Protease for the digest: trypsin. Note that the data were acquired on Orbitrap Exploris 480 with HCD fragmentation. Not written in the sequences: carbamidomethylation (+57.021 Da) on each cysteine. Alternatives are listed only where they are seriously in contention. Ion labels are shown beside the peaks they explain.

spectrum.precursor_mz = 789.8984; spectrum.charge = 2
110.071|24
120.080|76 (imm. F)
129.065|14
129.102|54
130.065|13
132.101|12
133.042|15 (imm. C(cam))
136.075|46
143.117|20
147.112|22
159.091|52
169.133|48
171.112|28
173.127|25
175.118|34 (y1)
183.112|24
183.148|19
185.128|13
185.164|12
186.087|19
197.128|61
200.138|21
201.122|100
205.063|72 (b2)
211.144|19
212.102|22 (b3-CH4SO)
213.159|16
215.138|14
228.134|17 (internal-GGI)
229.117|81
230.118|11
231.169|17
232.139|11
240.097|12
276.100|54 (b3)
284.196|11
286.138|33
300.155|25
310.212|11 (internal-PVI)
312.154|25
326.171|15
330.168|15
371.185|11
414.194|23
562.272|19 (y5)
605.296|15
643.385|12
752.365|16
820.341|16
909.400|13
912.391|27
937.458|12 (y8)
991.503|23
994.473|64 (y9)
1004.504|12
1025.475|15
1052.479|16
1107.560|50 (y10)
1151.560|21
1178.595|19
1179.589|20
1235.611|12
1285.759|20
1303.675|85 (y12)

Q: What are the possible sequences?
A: M[+15.9949]GAPVIGFIDCGGIR
Reliability: very likely, 90%

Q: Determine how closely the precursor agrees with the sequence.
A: The calculated m/z equals 789.8920; accordingly, the error equals +8.1 ppm.